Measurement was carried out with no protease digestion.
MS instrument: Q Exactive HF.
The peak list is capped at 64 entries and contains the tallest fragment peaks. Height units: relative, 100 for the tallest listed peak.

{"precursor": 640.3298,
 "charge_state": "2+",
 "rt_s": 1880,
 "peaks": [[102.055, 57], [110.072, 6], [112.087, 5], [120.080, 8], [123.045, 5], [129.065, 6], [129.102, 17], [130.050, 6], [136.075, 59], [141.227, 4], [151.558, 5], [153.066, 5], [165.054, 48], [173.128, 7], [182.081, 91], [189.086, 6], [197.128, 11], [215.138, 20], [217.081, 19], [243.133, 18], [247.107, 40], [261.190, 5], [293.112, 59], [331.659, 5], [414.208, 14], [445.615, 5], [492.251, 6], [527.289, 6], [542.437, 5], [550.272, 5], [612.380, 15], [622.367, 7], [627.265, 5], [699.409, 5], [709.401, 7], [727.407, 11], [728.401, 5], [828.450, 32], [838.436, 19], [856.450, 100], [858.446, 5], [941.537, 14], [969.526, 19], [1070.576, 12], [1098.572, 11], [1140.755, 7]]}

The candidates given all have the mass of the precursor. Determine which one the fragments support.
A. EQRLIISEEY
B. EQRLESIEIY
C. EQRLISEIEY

Option C: EQRLISEIEY. Matched b and y ions: 5 for A, 5 for B and 7 for C.

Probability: 99%
Annotation: 856.45 = b7; 182.08 = y1; 293.11 = y2-H2O; 136.08 = immonium Y; 102.06 = a1; 828.45 = a7; 215.14 = int(EI-CO); 838.44 = b7-H2O; 969.53 = b8; 217.08 = int(SE); 243.13 = int(EI); 941.54 = a8; 414.21 = b3; 1070.58 = a9; 1098.57 = b9; 727.41 = b6; 709.40 = b6-H2O; 622.37 = b5-H2O; 527.29 = b4; 189.09 = int(SE-CO); 112.09 = immonium R-NH3; 699.41 = a6